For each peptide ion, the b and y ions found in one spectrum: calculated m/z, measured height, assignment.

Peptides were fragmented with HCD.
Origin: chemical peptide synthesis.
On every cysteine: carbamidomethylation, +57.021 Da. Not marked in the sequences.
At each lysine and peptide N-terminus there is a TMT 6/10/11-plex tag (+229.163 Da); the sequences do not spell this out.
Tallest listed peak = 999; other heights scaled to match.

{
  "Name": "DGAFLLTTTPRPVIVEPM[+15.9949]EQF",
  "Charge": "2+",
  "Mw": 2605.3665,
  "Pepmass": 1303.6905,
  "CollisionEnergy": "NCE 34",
  "mz": [166.086, 294.145, 345.197, 402.219, 473.256, 620.324, 667.276, 701.898, 733.408, 799.959, 846.492, 856.501, 906.035, 947.540, 970.556, 1019.083, 1048.588, 1092.600, 1149.635, 1157.122, 1221.151, 1402.789, 1457.746, 1760.889, 1873.973, 1940.105],
  "abundance": [33, 67, 733, 200, 666, 999, 333, 67, 966, 33, 633, 100, 166, 233, 899, 166, 133, 67, 166, 100, 100, 33, 67, 33, 33, 100],
  "annotation": ["y1", "y2", "b1", "b2", "b3", "b4", "y5", "b11²⁺", "b5", "b13²⁺", "b6", "b14²⁺", "b15²⁺", "b7", "b16²⁺", "b17²⁺", "b8", "b18²⁺", "b9", "b19²⁺", "b20²⁺", "b11", "y12", "y15", "y16", "b16"]
}

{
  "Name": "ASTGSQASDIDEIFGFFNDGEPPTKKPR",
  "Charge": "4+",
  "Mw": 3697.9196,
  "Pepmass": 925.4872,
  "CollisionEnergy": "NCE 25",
  "mz": [175.119, 272.172, 301.207, 388.239, 427.952, 489.287, 489.973, 546.308, 592.898, 615.353, 629.430, 633.341, 641.424, 664.375, 683.383, 705.945, 732.405, 734.456, 761.399, 770.100, 791.969, 813.114, 832.436, 848.991, 919.468, 922.525, 996.059, 1024.570, 1034.495, 1098.104, 1147.579, 1154.646, 1219.168, 1262.606, 1276.681, 1281.841, 1333.223, 1390.737, 1391.649, 1504.733],
  "abundance": [20, 40, 40, 50, 200, 60, 340, 100, 20, 50, 20, 150, 430, 30, 70, 20, 190, 380, 350, 90, 80, 60, 430, 240, 230, 480, 240, 979, 629, 999, 220, 170, 80, 100, 190, 70, 30, 30, 330, 90],
  "annotation": ["y1", "y2", "b1", "b2", "y7³⁺", "b3", "y9³⁺", "b4", "y6²⁺", "y12³⁺", "y3", "b5", "y7²⁺", "y13³⁺", "y14³⁺", "y8²⁺", "y15³⁺", "y9²⁺", "b6", "y16³⁺", "y10²⁺", "y17³⁺", "b7", "y11²⁺", "b8", "y12²⁺", "y13²⁺", "y14²⁺", "b9", "y15²⁺", "b10", "y16²⁺", "y17²⁺", "b11", "y18²⁺", "y7", "y19²⁺", "y20²⁺", "b12", "b13"]
}

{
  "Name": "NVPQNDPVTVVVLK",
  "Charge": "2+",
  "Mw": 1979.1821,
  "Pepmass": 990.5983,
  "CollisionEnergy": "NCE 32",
  "mz": [344.213, 376.276, 443.282, 489.360, 540.334, 588.428, 668.393, 687.497, 769.461, 782.436, 786.565, 818.995, 887.613, 897.463, 986.681, 1083.734, 1093.584, 1194.632, 1198.761, 1293.700, 1312.804, 1392.768, 1440.862, 1491.837, 1537.915, 1604.921, 1636.984],
  "abundance": [450, 290, 999, 240, 20, 210, 60, 170, 120, 70, 70, 50, 110, 569, 20, 539, 50, 30, 60, 50, 50, 50, 20, 50, 360, 30, 20],
  "annotation": ["b1", "y1", "b2", "y2", "b3", "y3", "b4", "y4", "y12²⁺", "b5", "y5", "y13²⁺", "y6", "b6", "y7", "y8", "b8", "b9", "y9", "b10", "y10", "b11", "y11", "b12", "y12", "b13", "y13"]
}

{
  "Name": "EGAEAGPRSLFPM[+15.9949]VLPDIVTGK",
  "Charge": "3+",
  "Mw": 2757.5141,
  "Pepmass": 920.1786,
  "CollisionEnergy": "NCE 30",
  "mz": [359.213, 376.276, 416.234, 433.297, 479.792, 487.271, 499.267, 534.345, 536.334, 542.783, 599.325, 616.314, 633.413, 672.859, 687.351, 707.912, 721.385, 744.373, 746.497, 781.447, 794.903, 844.437, 861.524, 900.979, 949.506, 958.577, 1007.019, 1036.592, 1063.561, 1071.661, 1072.111, 1113.095, 1136.632, 1163.619, 1170.729, 1172.151, 1197.642, 1200.661, 1317.765, 1344.711, 1414.818, 1687.868, 1800.952],
  "abundance": [90, 90, 20, 170, 110, 30, 40, 300, 40, 10, 30, 110, 210, 110, 40, 80, 40, 30, 250, 10, 140, 300, 70, 729, 10, 999, 230, 40, 90, 110, 90, 70, 20, 40, 40, 10, 30, 70, 10, 110, 40, 10, 40],
  "annotation": ["b1", "y1", "b2", "y2", "y7²⁺", "b3", "b8²⁺", "y3", "y8²⁺", "b9²⁺", "b10²⁺", "b4", "y4", "b11²⁺", "b5", "y11²⁺", "b12²⁺", "b6", "y5", "y12²⁺", "b13²⁺", "b14²⁺", "y6", "b15²⁺", "b16²⁺", "y7", "b17²⁺", "y17²⁺", "b18²⁺", "y8", "y18²⁺", "b19²⁺", "y19²⁺", "b20²⁺", "y9", "y20²⁺", "b10", "y21²⁺", "y10", "b11", "y11", "b14", "b15"]
}

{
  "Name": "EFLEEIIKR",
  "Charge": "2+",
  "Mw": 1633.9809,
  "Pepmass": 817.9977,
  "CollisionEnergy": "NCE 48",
  "mz": [175.119, 359.213, 506.281, 532.377, 619.365, 645.461, 748.408, 758.545, 877.450, 887.588, 990.535, 1016.630, 1103.619, 1129.714],
  "abundance": [559, 999, 480, 70, 210, 50, 300, 60, 350, 50, 70, 30, 30, 20],
  "annotation": ["y1", "b1", "b2", "y2", "b3", "y3", "b4", "y4", "b5", "y5", "b6", "y6", "b7", "y7"]
}

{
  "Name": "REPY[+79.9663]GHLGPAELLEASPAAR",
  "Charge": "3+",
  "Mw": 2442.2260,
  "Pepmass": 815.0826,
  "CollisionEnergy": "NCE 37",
  "mz": [175.119, 246.156, 306.687, 317.193, 386.271, 414.246, 428.202, 456.713, 501.278, 515.314, 525.242, 572.315, 581.784, 610.295, 612.833, 658.821, 694.340, 701.358, 758.861, 766.415, 814.442, 855.396, 871.945, 912.418, 927.526, 936.466, 964.967, 971.985, 1049.477, 1056.568, 1127.605, 1135.064, 1162.561, 1219.582, 1224.658, 1281.680, 1394.764],
  "abundance": [210, 20, 10, 10, 160, 160, 50, 80, 160, 210, 999, 410, 290, 500, 20, 90, 210, 420, 490, 30, 500, 20, 60, 60, 320, 70, 30, 30, 110, 160, 100, 20, 50, 60, 270, 450, 110],
  "annotation": ["y1", "y2", "b3²⁺", "y3", "b1", "y4", "b4²⁺", "b5²⁺", "y5", "b2", "b6²⁺", "y6", "b7²⁺", "b8²⁺", "y12²⁺", "b9²⁺", "b10²⁺", "y7", "b11²⁺", "y15²⁺", "y8", "b4", "b13²⁺", "b5", "y9", "b14²⁺", "y18²⁺", "b15²⁺", "b6", "y10", "y11", "b19²⁺", "b7", "b8", "y12", "y13", "y14"]
}

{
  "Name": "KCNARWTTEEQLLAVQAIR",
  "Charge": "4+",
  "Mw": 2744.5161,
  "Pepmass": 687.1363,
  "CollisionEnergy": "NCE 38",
  "mz": [175.119, 288.203, 294.218, 359.240, 487.299, 535.957, 544.824, 578.971, 586.367, 621.658, 657.404, 659.352, 688.387, 770.488, 803.432, 867.953, 883.572, 931.983, 988.525, 1045.067, 1080.585],
  "abundance": [769, 230, 110, 180, 400, 160, 60, 410, 390, 609, 999, 150, 110, 619, 220, 529, 160, 509, 120, 40, 60],
  "annotation": ["y1", "y2", "b1²⁺", "y3", "y4", "b9³⁺", "b5²⁺", "b10³⁺", "y5", "b11³⁺", "y6", "b12³⁺", "b7²⁺", "y7", "b9²⁺", "b10²⁺", "y8", "b11²⁺", "b12²⁺", "b13²⁺", "b14²⁺"]
}